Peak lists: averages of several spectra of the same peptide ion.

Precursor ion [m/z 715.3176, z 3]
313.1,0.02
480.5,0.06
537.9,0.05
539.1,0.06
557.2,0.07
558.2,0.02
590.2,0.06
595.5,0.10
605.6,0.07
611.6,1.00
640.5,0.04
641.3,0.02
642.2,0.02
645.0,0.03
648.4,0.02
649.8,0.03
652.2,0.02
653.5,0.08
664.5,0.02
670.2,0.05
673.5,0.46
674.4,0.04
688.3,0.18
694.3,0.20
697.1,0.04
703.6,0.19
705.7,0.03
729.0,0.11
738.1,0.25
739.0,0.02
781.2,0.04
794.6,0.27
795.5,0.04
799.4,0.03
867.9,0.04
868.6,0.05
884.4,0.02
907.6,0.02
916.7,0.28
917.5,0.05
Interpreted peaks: {"611.6": "y16^3", "673.5": "y12^2", "916.7": "y16^2", "794.6": "y14^2", "738.1": "y13^2", "729.0": "y13-H2O^2", "595.5": "y10^2", "653.5": "y18-H2O^3 or b7-NH3", "557.2": "b6", "539.1": "b6-H2O", "537.9": "y9^2", "670.2": "b7", "867.9": "y15^2", "799.4": "b8", "645.0": "y11^2", "652.2": "b7-H2O", "558.2": "b6+i", "313.1": "b4"}
Proposed sequence: Q(-17.03)GGSPM(+15.99)IEGVDDAKEM(+15.99)AHTR - 0.90
PTMs: cyclisation to pyroglutamate on Q1, oxidation on M6 and oxidation on M16 | Chemical formula: C86H138N26O34S2 | Calculated monoisotopic mass: 2142.9310 Da | Backbone bonds with an ion: 8 of 19

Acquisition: The sample is from Rattus norvegicus. Spectra were acquired by CID fragmentation. Fragment m/z values are accurate only to about 0.5.